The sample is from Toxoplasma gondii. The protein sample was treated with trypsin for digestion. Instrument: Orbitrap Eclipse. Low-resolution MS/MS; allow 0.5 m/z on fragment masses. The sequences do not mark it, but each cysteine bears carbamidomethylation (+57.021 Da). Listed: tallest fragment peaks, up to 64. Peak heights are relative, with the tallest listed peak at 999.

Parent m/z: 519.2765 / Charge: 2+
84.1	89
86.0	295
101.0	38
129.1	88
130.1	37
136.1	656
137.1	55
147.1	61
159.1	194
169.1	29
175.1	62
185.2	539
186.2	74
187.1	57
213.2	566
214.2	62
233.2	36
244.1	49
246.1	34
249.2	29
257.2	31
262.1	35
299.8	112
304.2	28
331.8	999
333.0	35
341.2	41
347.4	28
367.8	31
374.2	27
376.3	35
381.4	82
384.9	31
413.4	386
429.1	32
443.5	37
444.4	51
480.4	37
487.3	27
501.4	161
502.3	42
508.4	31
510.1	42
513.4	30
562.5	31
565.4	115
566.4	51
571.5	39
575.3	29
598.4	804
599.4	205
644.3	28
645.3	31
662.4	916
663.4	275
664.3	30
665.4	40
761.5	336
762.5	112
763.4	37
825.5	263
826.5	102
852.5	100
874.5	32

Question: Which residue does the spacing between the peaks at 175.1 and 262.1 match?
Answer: Between the peaks lies a gap of 87.0, matching serine (S), for which the residue mass is 87.0.

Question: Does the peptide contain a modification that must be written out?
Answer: Yes, list oxidation on M6.

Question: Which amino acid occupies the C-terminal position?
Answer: R (arginine).

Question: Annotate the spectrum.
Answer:
* 86.0 = imm(L/I)
* 136.1 = imm(Y)
* 175.1 = y1
* 185.2 = a2
* 213.2 = b2
* 244.1 = y2-H2O
* 262.1 = y2
* 331.8 = y6^2+
* 376.3 = b3
* 413.4 = y7^2+
* 508.4 = y4
* 565.4 = y5
* 566.4 = y5 isotope
* 644.3 = y6-H2O
* 662.4 = y6
* 663.4 = y6 isotope
* 825.5 = y7
* 826.5 = y7 isotope

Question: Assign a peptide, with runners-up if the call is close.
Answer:
* VLYPGM(ox)VSR (0.99)

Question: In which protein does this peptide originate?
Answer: 3-ketoacyl-CoA reductase, putative (TGME49_271888, S8F1P4), residues 188 to 196.